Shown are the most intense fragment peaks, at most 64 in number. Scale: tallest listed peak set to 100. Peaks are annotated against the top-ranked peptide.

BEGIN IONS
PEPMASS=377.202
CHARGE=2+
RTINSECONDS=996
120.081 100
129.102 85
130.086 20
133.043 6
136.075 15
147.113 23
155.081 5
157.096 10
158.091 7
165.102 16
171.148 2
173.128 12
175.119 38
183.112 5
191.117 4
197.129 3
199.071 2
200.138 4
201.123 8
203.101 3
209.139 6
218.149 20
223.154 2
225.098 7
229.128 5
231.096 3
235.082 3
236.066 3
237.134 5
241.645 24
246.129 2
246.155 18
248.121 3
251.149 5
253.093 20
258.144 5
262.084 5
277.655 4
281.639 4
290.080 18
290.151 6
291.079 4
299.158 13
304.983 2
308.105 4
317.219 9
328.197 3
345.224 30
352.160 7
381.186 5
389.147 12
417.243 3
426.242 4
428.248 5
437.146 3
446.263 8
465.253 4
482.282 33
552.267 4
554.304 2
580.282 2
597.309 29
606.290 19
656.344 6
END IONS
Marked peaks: 175.12 [y1 +R] | 246.16 [y2 +A] | 345.22 [y3 +V] | 482.28 [y4 +H] | 241.65 [y4++] | 597.31 [y5 +D] | 299.16 [y5++] | 157.10 [b2 +GV] | 158.09 [y1-NH3] | 229.13 [y2-NH3] | 328.20 [y3-NH3] | 465.25 [y4-NH3] | 580.28 [y5-NH3] | 129.10 [a2] | 209.14 [internal-HV-CO] | 225.10 [internal-DH-CO] | 237.13 [internal-HV] | 253.09 [internal-DH] | 352.16 [internal-VDH]
Possible identities:
* GVDHVAR, 40%
* GVHDVAR, 35%
These differ by one swap of neighbours.
Measured neutral mass: 752.389 Da

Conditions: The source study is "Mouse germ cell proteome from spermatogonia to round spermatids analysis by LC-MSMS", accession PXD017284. Organism(s): Mus musculus. Lysis in urea/thiourea/SDS buffer, DTT reduction, IAM alkylation, trypsin digestion; high-pH reversed-phase fractionation into five fractions; Ultimate 3000 nanoLC with Q Exactive HF data-dependent MS/MS. Recorded for this sample: material: male germ cells; time: round spermatids; fraction: fraction 1. Digestion of the proteins employed trypsin. The measurements used Q Exactive HF as the mass spectrometer and HCD for fragmentation.